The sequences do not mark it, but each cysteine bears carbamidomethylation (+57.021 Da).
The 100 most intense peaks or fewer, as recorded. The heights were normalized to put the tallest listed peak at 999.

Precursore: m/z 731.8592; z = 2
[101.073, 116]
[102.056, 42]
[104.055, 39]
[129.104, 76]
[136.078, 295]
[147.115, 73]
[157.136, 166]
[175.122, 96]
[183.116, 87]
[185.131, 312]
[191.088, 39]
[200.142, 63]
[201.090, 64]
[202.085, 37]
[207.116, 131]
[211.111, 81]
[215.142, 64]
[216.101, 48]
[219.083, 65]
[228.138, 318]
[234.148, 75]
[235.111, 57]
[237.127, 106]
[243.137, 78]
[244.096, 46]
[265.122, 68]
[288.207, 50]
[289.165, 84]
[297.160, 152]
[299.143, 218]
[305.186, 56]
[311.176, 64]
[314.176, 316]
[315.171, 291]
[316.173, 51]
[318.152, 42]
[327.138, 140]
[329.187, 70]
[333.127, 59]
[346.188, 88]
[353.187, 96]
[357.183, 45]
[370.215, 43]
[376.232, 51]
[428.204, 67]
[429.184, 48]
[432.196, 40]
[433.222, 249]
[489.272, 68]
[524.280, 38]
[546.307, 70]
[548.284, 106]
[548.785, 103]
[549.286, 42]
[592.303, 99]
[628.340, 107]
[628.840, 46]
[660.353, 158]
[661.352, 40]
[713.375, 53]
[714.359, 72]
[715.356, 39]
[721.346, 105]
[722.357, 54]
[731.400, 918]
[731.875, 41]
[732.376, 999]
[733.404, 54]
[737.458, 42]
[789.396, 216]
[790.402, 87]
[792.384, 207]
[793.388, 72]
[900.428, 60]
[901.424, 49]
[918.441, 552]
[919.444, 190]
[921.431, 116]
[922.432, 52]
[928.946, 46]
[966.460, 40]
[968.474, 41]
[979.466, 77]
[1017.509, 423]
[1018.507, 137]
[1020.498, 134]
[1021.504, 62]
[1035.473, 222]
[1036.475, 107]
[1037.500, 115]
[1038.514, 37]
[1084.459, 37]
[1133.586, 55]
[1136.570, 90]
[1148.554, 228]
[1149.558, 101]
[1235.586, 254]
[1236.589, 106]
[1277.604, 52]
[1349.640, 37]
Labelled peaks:
175.122  y1 +R
289.165  y2 +N
346.188  y3 +G
433.222  y4 +S
546.307  y5 +I
660.353  y6 +N
789.396  y7 +E
918.441  y8 +E
1017.509  y9 +V
1148.554  y10 +M
1235.586  y11 +S
1349.640  y12 +N
228.138  b2 +LN
315.171  b3 +S
900.428  y8-18
211.111  b2-17
297.160  b3-18
428.204  b4-18
429.184  b4-17
200.142  a2
318.152  internal SMV
333.127  internal NSM
357.183  internal ENI
432.196  internal NSMV
102.056  immonium E
104.055  immonium M
316.173  b3+i
661.352  y6+i
790.402  y7+i
901.424  y8-18+i
919.444  y8+i
1018.507  y9+i
1149.558  y10+i
1236.589  y11+i
Interpretation: LNSMVEENISGNR
Confidence in the match: 0.99
Calculated monoisotopic mass: 1461.6882 Da
Matched intensity: 37%
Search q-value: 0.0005
Order not fixed by the main ion series: none
Another precursor seems to contribute: LAELNEAESEAASK (2+, m/z 731.37): y1 147.115, b2 185.131, y2 234.148, y3 305.186, b3 314.176, y6 592.303, y7 721.346, y8 792.384, y9 921.431, y10 1035.473, y12 1277.604

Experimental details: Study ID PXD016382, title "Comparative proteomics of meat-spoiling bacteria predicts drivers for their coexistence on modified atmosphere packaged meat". Conditions of this sample: material: bacterial cells; medium: meat simulation medium; time: exponential growth phase. The protease here was trypsin. Mass spectrometer: Q Exactive HF-X. Fragmentation method: HCD.